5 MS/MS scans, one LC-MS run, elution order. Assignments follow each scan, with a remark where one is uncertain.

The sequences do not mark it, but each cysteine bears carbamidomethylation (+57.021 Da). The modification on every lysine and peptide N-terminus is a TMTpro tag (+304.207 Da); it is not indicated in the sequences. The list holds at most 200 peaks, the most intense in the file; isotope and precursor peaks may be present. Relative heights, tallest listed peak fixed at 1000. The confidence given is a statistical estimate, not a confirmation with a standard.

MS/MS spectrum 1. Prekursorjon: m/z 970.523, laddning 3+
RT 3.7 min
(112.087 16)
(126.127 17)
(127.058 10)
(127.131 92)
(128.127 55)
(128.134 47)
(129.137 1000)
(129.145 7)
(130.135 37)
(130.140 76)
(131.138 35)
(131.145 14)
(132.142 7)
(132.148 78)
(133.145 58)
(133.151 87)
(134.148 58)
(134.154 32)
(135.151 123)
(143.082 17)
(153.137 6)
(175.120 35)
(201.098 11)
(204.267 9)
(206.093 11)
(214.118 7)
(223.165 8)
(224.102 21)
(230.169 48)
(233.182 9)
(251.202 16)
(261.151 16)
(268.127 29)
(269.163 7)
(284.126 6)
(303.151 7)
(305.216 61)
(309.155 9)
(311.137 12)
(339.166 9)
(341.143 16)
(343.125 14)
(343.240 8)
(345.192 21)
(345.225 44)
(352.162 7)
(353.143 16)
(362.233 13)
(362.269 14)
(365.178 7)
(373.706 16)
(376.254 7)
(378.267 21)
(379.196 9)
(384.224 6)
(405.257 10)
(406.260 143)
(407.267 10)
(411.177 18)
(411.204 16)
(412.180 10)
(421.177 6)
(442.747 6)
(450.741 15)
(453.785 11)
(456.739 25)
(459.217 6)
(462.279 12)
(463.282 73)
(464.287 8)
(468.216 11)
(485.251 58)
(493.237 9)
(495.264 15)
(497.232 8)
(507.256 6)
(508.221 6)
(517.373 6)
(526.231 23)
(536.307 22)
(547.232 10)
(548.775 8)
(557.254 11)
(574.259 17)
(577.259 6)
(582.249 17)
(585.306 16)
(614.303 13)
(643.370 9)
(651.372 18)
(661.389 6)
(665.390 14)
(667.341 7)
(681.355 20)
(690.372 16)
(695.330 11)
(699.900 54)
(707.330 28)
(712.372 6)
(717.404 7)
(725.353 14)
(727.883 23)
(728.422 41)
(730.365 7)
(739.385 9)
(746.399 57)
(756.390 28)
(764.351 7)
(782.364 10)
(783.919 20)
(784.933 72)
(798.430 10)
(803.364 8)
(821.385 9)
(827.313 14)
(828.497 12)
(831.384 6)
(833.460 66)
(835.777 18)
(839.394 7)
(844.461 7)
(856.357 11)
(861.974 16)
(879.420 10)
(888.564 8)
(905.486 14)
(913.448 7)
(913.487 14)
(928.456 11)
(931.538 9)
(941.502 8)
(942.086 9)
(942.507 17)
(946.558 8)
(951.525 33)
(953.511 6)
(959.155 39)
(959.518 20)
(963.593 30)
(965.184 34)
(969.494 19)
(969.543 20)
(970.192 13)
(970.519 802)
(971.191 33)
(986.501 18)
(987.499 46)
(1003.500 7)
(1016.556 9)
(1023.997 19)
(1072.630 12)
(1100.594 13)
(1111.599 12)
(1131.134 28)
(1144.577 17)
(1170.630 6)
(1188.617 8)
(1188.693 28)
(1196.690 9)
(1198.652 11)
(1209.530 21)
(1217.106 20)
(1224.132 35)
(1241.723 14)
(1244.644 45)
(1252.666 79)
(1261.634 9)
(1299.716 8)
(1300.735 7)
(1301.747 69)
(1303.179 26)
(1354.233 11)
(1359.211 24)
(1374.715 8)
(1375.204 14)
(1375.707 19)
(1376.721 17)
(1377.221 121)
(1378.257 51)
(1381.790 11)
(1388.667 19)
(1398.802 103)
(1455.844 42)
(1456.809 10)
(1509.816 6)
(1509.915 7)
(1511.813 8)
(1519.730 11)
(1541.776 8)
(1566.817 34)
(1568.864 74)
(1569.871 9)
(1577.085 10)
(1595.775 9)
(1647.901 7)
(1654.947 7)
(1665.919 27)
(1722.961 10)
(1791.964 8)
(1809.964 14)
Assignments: y1 +R at 175.12, y3 +GL at 345.23, y5 2+ +KE at 453.79, y6 +G at 963.59, y9 +GPA at 1188.69, y10 +P[+15.9949] at 1301.75, y10 2+ at 651.37, y11 +P at 1398.80, y11 2+ at 699.90, y12 +G at 1455.84, y12 2+ at 728.42, y13 +P[+15.9949] at 1568.86, y13 2+ at 784.93, y14 +P at 1665.92, y14 2+ at 833.46, y15 +G at 1722.96, y15 2+ at 861.97, y16 +S at 1809.96, y16 2+ at 905.49, y23 2+ at 1224.13, y24 2+ +G at 1252.67, b1 +T at 406.26, b2 +G at 463.28, b5 +P[+15.9949]P[+15.9949]G at 746.40, b8 +PSG at 987.50, b9 +I at 1100.59, b11 +SG at 1244.64, y5-H2O at 888.56, y6-NH3 at 946.56, y11-NH3 at 1381.79, y14-H2O at 1647.90, y16-H2O at 1791.96, y17-NH3 2+ at 953.51, b23-NH3 2+ at 1303.18, b24-H2O 2+ at 1359.21, a1 at 378.27, p 3+ at 970.52, internal P[+15.9949]GP at 268.13, internal GP[+15.9949]P[+15.9949] at 284.13, internal P[+15.9949]GPA at 339.17, internal GP[+15.9949]P[+15.9949]G at 341.14, internal PP[+15.9949]GP at 365.18, internal P[+15.9949]GPSG at 412.18, internal PP[+15.9949]GPAG at 493.24, imm(R-NH3) at 112.09, whole tag at 305.22, reporter ion at 126.13, reporter ion at 127.13, reporter ion at 128.13, reporter ion at 128.13, reporter ion at 129.14, reporter ion at 129.15, reporter ion at 130.14, reporter ion at 130.14, reporter ion at 131.14, reporter ion at 131.15, reporter ion at 132.14, reporter ion at 132.15, reporter ion at 133.15, reporter ion at 133.15, reporter ion at 134.15, reporter ion at 134.15, reporter ion at 135.15, b1 isotope at 407.27, b2 isotope at 464.29, y13 isotope at 1569.87
Suggested sequence: TGP[+15.9949]P[+15.9949]GPSGISGPP[+15.9949]GPP[+15.9949]GPAGKEGLR [medium, 75%]; something unlisted [very low, 25%]

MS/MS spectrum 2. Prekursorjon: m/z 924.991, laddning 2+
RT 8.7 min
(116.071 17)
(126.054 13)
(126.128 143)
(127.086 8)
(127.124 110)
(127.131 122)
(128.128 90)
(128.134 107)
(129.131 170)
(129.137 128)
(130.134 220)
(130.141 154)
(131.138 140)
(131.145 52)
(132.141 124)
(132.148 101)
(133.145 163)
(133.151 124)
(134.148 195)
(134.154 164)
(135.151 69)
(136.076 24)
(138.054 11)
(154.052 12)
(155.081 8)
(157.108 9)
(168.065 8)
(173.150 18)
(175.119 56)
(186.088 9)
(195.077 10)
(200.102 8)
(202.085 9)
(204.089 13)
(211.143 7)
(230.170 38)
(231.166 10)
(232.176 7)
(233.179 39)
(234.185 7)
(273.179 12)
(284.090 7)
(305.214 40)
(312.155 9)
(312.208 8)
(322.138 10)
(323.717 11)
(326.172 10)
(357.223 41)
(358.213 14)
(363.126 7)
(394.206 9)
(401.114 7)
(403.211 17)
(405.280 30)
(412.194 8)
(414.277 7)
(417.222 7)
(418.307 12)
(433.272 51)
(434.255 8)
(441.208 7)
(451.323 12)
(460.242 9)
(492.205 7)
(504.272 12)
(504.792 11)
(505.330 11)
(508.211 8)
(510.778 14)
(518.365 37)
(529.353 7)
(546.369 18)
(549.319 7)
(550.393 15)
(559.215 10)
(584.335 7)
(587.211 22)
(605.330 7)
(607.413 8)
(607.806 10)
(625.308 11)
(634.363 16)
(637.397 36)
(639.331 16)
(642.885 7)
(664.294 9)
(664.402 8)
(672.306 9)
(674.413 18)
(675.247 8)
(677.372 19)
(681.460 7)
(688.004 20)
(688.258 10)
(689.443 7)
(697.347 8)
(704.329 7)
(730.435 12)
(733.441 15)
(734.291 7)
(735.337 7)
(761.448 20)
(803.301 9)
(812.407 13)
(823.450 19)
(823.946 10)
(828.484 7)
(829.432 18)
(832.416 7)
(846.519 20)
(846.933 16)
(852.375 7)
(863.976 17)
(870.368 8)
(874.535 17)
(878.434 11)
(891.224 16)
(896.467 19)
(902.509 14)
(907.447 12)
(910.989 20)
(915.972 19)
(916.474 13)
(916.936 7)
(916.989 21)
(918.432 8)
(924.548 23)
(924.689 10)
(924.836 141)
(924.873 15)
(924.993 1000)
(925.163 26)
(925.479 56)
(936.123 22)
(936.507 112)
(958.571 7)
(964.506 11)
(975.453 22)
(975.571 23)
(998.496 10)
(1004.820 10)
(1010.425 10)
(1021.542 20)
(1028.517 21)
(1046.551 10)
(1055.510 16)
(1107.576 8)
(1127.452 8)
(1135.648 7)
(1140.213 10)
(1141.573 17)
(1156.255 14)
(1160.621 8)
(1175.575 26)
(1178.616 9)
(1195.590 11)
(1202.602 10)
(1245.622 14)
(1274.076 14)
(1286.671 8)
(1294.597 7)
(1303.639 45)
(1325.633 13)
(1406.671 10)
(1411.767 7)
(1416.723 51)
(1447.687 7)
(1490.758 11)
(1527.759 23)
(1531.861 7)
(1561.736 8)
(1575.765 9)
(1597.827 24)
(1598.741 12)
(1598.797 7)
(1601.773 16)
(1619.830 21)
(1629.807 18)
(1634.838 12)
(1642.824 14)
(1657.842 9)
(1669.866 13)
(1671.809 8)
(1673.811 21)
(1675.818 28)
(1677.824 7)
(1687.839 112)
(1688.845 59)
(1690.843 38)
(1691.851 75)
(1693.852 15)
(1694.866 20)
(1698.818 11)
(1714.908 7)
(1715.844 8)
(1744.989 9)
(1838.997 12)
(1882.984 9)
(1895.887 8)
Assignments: y1 +R at 175.12, y3 +S[-18.0106]L at 357.22, y8 at 975.45, y10 +SL at 1175.58, y11 +Q at 1303.64, y12 +L at 1416.72, b1 +Q at 433.27, b3 +LQ at 674.41, b4 +S at 761.45, b5 +L at 874.54, b6 +T at 975.57, y1-H2O at 157.11, y6-NH3 at 697.35, b12-NH3 at 1657.84, a1 at 405.28, a2 at 518.37, p-H2O 2+ at 915.97, p 2+ at 924.99, internal LES[-18.0106] at 312.16, whole tag at 305.21, reporter ion at 126.13, reporter ion at 127.12, reporter ion at 127.13, reporter ion at 128.13, reporter ion at 128.13, reporter ion at 129.13, reporter ion at 129.14, reporter ion at 130.13, reporter ion at 130.14, reporter ion at 131.14, reporter ion at 131.15, reporter ion at 132.14, reporter ion at 132.15, reporter ion at 133.15, reporter ion at 133.15, reporter ion at 134.15, reporter ion at 134.15, reporter ion at 135.15, p-H2O 2+ isotope at 916.47
Suggested sequence: QLQSLTCDLES[-18.0106]LR [medium, 65%]; QLQSLTCD[-18.0106]LESLR [very low, 15%]; something unlisted [very low, 20%]

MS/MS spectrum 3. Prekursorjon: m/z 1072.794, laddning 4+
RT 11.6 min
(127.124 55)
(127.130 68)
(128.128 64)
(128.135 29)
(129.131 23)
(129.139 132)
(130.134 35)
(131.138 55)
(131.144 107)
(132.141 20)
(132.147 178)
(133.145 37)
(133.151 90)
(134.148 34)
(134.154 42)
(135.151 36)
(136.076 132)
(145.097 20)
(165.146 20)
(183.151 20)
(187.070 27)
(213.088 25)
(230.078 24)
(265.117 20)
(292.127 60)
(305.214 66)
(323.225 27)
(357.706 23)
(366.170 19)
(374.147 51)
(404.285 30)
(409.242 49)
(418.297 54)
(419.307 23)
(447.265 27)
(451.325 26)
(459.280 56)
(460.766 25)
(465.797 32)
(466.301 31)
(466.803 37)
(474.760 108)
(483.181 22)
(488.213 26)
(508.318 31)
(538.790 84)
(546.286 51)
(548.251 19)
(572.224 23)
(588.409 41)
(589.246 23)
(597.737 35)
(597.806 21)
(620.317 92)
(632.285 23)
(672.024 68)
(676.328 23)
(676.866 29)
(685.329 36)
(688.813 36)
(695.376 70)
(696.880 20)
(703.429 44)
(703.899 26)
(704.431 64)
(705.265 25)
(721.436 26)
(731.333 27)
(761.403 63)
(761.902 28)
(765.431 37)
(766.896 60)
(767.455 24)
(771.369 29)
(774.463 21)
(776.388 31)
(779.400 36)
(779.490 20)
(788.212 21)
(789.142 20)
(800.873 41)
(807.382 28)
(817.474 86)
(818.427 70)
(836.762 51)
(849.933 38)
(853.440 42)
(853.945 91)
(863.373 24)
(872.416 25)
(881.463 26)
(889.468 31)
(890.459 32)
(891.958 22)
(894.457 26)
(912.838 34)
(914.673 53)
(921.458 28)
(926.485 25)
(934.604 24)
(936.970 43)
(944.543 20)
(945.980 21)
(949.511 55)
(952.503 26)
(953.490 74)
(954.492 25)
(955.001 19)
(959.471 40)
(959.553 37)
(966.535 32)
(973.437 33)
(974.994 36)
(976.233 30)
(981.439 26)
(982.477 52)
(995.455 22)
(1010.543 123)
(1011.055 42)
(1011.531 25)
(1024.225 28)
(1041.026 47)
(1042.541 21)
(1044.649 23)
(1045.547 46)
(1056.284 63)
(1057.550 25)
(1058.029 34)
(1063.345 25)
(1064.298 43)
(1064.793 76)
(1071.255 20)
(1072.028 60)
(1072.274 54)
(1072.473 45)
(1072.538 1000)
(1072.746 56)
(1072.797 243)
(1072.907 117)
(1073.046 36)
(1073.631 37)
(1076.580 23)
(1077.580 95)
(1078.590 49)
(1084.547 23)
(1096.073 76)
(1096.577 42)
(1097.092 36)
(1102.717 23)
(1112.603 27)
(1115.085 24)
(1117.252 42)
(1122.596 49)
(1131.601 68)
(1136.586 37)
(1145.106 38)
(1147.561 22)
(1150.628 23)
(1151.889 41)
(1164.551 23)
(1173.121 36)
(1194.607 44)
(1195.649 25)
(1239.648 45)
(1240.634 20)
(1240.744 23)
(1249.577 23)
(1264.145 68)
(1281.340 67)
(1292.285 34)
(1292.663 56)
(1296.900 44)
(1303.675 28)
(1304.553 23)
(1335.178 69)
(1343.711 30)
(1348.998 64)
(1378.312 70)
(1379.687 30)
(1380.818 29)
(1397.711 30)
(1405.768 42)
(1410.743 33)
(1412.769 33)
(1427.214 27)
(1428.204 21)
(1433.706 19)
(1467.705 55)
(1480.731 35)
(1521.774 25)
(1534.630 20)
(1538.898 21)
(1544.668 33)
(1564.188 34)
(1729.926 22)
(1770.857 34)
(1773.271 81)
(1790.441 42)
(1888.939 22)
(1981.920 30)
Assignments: y1 +K at 451.33, y12 2+ at 849.93, y24 3+ at 959.47, b1 +L at 418.30, b3 +AV at 588.41, b4 +D at 703.43, b5 +N at 817.47, b7 +MQ at 1076.58, b8 +Y at 1239.65, y6-NH3 2+ at 465.80, b11-NH3 at 1521.77, imm(Y) at 136.08, whole tag at 305.21, reporter ion at 127.12, reporter ion at 127.13, reporter ion at 128.13, reporter ion at 128.14, reporter ion at 129.13, reporter ion at 129.14, reporter ion at 130.13, reporter ion at 131.14, reporter ion at 131.14, reporter ion at 132.14, reporter ion at 132.15, reporter ion at 133.15, reporter ion at 133.15, reporter ion at 134.15, reporter ion at 134.15, reporter ion at 135.15, y6-NH3 2+ isotope at 466.30, y6-NH3 2+ 2nd isotope at 466.80, b4 isotope at 704.43, b7 isotope at 1077.58, b7 2nd isotope at 1078.59
Suggested sequence: LAVDNMQYLGEGTYTATALQAANDMFEDARP[+15.9949]GVK at M+3 [low, 40%]; LAVDNMQYLGEGTYTATALQAANDM[+15.9949]FEDARPGVK at M+3 [very low, 15%]; something unlisted [low, 45%]

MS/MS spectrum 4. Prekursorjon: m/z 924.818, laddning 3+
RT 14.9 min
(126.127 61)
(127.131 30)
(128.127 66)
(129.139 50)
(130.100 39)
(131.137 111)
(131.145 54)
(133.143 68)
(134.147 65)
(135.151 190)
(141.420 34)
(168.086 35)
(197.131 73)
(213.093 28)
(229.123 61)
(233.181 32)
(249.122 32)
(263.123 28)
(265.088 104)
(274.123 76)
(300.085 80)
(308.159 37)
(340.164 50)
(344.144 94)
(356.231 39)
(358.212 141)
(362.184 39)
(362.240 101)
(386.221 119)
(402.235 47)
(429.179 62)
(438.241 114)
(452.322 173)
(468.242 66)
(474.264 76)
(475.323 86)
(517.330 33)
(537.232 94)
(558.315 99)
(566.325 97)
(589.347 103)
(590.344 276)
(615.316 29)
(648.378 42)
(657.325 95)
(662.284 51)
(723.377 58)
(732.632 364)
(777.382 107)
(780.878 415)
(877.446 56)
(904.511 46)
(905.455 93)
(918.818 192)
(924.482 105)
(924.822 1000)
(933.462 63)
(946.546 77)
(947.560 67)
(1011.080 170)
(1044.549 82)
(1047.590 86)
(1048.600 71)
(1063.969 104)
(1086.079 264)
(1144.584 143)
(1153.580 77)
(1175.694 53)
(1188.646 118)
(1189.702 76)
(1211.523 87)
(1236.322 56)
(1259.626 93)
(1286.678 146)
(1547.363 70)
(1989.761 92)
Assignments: y6 at 648.38, y9 +GQL at 946.55, y10 +T at 1047.59, b1 +G at 362.24, b2 +L at 475.32, b3 +D at 590.34, b9 at 1144.58, b10 +D at 1259.63, y12-NH3 at 1286.68, p-H2O 3+ at 918.82, p 3+ at 924.82, internal DLN[+0.9840] at 344.14, reporter ion at 126.13, reporter ion at 127.13, reporter ion at 128.13, reporter ion at 129.14, reporter ion at 131.14, reporter ion at 131.15, reporter ion at 133.14, reporter ion at 134.15, reporter ion at 135.15, y10 isotope at 1048.60
Suggested sequence: GLDLN[+0.9840]GGPDDPLQQTGQLFGGLVR [medium, 65%]; something unlisted [very low, 35%]

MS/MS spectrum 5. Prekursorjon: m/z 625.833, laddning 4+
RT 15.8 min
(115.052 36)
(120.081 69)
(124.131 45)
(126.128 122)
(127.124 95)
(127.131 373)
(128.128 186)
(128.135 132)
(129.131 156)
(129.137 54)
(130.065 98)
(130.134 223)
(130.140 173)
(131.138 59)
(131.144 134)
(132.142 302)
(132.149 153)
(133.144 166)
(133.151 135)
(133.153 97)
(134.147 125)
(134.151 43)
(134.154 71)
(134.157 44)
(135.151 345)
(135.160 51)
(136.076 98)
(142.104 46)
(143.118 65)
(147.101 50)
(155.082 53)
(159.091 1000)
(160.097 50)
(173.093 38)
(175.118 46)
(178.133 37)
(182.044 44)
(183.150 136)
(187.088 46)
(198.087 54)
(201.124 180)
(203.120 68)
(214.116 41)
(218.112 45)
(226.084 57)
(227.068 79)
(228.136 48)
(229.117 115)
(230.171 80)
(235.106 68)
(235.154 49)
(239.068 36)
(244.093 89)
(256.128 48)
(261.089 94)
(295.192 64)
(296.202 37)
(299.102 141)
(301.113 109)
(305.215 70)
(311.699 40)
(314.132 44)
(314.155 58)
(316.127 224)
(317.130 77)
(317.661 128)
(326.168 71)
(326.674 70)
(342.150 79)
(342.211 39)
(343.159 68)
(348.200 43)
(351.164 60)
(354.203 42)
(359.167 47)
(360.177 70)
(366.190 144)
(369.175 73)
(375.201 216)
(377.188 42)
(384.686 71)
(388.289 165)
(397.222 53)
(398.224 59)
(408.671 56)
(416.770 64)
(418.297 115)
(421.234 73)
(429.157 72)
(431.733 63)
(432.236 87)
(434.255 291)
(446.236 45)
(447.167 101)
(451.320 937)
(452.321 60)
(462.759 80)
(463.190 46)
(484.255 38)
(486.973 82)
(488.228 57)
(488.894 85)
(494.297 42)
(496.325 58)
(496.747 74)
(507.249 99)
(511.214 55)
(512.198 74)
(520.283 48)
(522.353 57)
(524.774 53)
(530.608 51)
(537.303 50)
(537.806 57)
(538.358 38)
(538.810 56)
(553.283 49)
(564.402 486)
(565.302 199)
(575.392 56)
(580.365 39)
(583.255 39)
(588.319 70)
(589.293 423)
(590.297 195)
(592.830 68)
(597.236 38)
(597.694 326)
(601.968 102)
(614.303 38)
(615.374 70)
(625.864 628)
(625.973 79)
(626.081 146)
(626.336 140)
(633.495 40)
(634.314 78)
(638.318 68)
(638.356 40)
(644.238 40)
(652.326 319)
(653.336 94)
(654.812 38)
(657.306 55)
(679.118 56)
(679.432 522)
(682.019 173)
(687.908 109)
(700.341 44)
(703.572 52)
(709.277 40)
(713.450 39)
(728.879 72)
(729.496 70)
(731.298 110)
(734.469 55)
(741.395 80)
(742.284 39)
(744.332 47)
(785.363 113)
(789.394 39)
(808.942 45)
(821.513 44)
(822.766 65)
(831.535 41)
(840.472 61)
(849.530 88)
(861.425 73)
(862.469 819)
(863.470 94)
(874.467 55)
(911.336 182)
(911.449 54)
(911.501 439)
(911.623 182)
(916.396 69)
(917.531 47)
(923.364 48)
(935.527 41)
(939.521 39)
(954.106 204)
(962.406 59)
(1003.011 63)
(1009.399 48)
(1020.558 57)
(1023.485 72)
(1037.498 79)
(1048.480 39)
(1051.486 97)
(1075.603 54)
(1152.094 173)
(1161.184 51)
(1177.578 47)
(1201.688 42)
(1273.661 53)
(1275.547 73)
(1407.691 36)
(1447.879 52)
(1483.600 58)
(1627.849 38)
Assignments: y1 +K at 451.32, y2 +L at 564.40, y3 +D at 679.43, y5 +GI at 849.53, b1 +E at 434.26, b2 +M at 565.30, b3 +S at 652.33, b5 +PL at 862.47, b7 +WE at 1177.58, b9 +MV at 1407.69, y5-H2O at 831.54, y7-NH3 at 1075.60, y7-H2O 2+ at 537.81, b3-H2O at 634.31, a2 at 537.30, internal QDG at 301.11, internal VQD at 343.16, internal PLW at 397.22, internal WEM-H2O at 429.16, internal WEM at 447.17, internal SPLW at 484.26, internal PLWEM at 657.31, imm(W) at 159.09, whole tag at 305.22, reporter ion at 126.13, reporter ion at 127.12, reporter ion at 127.13, reporter ion at 128.13, reporter ion at 128.14, reporter ion at 129.13, reporter ion at 129.14, reporter ion at 130.13, reporter ion at 130.14, reporter ion at 131.14, reporter ion at 131.14, reporter ion at 132.14, reporter ion at 132.15, reporter ion at 133.14, reporter ion at 133.15, reporter ion at 133.15, reporter ion at 134.15, reporter ion at 134.15, reporter ion at 134.15, reporter ion at 134.16, reporter ion at 135.15, reporter ion at 135.16, y1 isotope at 452.32, b5 isotope at 863.47
Suggested sequence: EMSPLWEMVQDGIDLK at M+1 [high, 99%]
PTMs: only the fixed ones | Cleavages seen: 10 of 15 | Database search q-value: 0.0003 | Stretches of unproven order: P4-L5, W6-E7, M8-V9, Q10-D11, G12-I13

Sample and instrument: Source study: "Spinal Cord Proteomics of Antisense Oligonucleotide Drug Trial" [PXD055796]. The sample comes from Homo sapiens. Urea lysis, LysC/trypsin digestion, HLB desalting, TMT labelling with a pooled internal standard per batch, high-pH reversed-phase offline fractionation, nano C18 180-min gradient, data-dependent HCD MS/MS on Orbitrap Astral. The sample: run type: fraction series; material: spinal cord tissue; extract: high-pH reversed-phase peptide fraction; fraction: 87. Proteins were proteolysed with trypsin. The instrument was Orbitrap Astral, and the fragmentation method was HCD.